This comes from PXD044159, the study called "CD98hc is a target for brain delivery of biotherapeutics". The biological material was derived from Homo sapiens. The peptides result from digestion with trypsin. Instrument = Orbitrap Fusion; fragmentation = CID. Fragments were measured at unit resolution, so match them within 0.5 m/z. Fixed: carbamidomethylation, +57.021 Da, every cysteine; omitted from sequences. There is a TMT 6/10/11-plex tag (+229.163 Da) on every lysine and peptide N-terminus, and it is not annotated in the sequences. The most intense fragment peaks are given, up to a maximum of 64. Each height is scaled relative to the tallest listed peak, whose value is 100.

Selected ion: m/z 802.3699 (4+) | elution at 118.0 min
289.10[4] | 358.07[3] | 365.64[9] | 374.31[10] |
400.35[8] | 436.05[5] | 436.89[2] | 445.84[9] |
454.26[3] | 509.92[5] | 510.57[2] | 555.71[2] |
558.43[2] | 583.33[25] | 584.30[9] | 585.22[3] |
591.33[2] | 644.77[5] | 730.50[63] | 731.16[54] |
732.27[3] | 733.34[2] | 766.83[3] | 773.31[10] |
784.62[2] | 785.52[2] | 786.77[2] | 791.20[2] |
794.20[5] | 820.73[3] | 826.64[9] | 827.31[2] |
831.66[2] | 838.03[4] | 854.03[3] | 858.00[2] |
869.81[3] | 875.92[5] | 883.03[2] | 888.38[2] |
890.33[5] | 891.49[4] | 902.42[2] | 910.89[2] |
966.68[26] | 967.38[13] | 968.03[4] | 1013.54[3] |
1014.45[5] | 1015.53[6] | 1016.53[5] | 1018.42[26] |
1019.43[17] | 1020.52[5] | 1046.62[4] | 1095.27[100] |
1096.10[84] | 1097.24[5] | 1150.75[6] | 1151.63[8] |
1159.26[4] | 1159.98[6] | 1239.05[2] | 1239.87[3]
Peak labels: y18^2 at 1095.27; b5 or y18^3 at 730.50; y16^2 at 966.68; b7 at 1018.42; b4 at 583.33; b7 M+1 at 1019.43; y19^3 at 773.31; b4 M+1 at 584.30; y20^3 at 826.64; b5^2 at 365.64; b6^2 at 445.84; b6 at 890.33; y14^2 at 838.03; y19^2 at 1159.26; b6 M+1 at 891.49; y20^2 at 1239.05
Proposed sequence: GAPQFCQPCPCPLPHLANFAESCYR
Reliability: fairly high
PTMs: only the fixed ones
Chemical formula: C137[13C]4H209N38[15N]O39S4
Share of listed intensity explained: 50%
Bond coverage: 6 of 24
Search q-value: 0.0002
Source protein: Laminin subunit alpha-4 (LAMA4, Q16363)
Protein positions: 124-148
Species: Homo sapiens
Order not fixed by the main ion series: G1-Q4, P8-C9, P10-C11, P12-R25